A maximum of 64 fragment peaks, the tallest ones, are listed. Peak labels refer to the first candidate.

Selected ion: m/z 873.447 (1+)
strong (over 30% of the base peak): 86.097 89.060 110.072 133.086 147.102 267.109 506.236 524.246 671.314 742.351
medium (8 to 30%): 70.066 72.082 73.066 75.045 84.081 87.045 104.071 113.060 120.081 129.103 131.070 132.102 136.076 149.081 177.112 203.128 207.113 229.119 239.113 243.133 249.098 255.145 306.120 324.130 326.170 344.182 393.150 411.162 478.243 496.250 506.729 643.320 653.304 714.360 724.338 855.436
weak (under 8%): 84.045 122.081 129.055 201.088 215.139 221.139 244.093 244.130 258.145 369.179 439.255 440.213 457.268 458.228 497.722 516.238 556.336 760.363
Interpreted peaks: 132.102 y1 | 267.109 b2 | 324.130 b3 | 411.162 b4 | 524.246 b5 | 671.314 b6 | 742.351 b7 | 393.150 b4-H2O | 506.236 b5-H2O | 653.304 b6-H2O | 724.338 b7-H2O | 239.113 a2 | 496.250 a5 | 643.320 a6 | 714.360 a7 | 855.436 precursor-H2O | 258.145 internal-GSI | 84.045 immonium E-H2O | 86.097 immonium L/I | 110.072 immonium H | 120.081 immonium F
Proposed peptides:
1. HEGSIFAL, 99%
Share of listed intensity explained: 43%
Bonds covered: 6 of 7
From protein: Echinoderm microtubule-associated protein-like 3 (EML3, Q32P44)
Protein positions: 513-520
Organism: Homo sapiens
Precursor neutral mass: 872.440 Da

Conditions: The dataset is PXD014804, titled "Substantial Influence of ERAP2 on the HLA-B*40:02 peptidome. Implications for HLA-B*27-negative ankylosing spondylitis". Origin (species): Homo sapiens. Conditions of this sample: strain: HMy2.C1R transfected with HLA-B*40:02; material: B lymphoblastoid cells; extract: HLA class I-bound peptides (W6/32 immunoaffinity, acid elution). Protease: none. Data were collected with HCD fragmentation on Q Exactive.